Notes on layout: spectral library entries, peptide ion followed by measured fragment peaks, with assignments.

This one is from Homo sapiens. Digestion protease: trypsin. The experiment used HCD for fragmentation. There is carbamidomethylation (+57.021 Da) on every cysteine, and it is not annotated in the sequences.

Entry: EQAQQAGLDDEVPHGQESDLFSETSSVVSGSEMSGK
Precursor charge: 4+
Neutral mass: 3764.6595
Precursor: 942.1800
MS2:
(101.072 : 4) "imm(Q)"
(102.056 : 13) "a1"
(120.082 : 42) "imm(F)"
(129.067 : 4) "int. AG"
(129.103 : 13) "y1-H2O"
(136.076 : 6)
(147.114 : 11) "y1"
(171.077 : 5)
(175.121 : 5)
(187.109 : 5) "y2-NH3"
(199.073 : 6) "int. ES-H2O"
(200.104 : 11) "int. QA"
(201.125 : 6) "int. LD-CO"
(204.135 : 6) "y2"
(215.142 : 4)
(217.083 : 13) "int. ES"
(229.120 : 5) "int. LD"
(240.100 : 23) "b2-H2O"
(258.110 : 12) "b2"
(291.168 : 18) "y3"
(300.122 : 5)
(311.137 : 20) "b3-H2O"
(328.164 : 15) "int. QAQ"
(329.146 : 4) "b3"
(346.140 : 4)
(422.211 : 11) "y4"
(439.197 : 13) "b4-H2O"
(551.248 : 12) "y5"
(567.253 : 13) "b5-H2O"
(585.271 : 6) "b5"
(597.273 : 4)
(638.291 : 32) "y6"
(639.286 : 6)
(656.302 : 4) "b6"
(695.309 : 61) "y7"
(696.304 : 20) "b7-NH3"
(764.333 : 4) "y8-H2O"
(765.331 : 4)
(782.204 : 5)
(782.339 : 72) "y8"
(808.382 : 4) "b8-H2O"
(826.407 : 4) "b8"
(864.389 : 11) "y9-NH3"
(881.239 : 4)
(881.408 : 100) "y9"
(893.390 : 5)
(980.483 : 19) "y10"
(1017.944 : 6) "b19++"
(1018.438 : 14) "y29+++"
(1067.513 : 27) "y11"
(1074.474 : 18) "b20++"
(1148.006 : 13) "b21++"
(1154.530 : 17) "y12"
(1157.540 : 5)
(1182.534 : 4) "b22-H2O++"
(1193.556 : 4)
(1232.564 : 5) "y24-H2O++"
(1255.581 : 5) "y13"
(1256.560 : 10)
(1266.570 : 4) "b12-H2O"
(1272.579 : 5)
(1285.576 : 4)
(1384.615 : 4) "y14"
(2429.244 : 4)
ID confidence: high